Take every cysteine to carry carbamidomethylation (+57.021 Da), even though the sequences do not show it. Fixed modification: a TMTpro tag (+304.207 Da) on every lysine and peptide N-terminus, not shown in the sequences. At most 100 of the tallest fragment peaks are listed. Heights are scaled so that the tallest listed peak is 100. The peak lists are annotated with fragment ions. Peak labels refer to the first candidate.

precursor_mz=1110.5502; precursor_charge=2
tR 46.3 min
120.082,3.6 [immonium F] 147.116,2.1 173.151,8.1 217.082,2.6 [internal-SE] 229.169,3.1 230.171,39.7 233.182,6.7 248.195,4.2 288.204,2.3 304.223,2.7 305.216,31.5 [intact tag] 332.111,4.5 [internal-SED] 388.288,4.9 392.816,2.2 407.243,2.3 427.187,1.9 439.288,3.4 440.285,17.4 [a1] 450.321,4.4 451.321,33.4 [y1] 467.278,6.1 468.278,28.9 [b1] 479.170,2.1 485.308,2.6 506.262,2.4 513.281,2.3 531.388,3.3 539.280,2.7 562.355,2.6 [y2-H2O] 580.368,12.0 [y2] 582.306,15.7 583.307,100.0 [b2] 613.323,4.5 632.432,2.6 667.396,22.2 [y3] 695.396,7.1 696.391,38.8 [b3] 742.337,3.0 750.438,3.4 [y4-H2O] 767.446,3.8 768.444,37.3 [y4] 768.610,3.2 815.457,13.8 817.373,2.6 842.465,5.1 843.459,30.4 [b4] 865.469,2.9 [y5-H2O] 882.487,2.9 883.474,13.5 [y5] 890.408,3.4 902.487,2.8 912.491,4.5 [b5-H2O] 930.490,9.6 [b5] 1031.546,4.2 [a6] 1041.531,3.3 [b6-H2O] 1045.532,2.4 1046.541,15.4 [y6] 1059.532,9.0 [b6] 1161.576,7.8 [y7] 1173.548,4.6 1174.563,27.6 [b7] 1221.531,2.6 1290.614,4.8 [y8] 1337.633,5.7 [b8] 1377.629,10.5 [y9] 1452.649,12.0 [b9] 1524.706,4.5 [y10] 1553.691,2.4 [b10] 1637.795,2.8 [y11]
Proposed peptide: YDLFSEDYDTSEK (confident)
Precursor error: +4.1 ppm; Matched intensity: 73%; Bonds covered: 12 of 12; Protein match: Synaptojanin-1 (Synj1, Q8CHC4); Residues: 786-798; Species: Mus musculus; Measured neutral mass: 2219.086 Da

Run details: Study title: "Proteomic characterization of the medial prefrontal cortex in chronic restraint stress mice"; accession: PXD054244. The material is from Mus musculus. Recorded for this sample: material: medial prefrontal cortex. Digestion enzyme: trypsin. MS instrument: Orbitrap Fusion Lumos.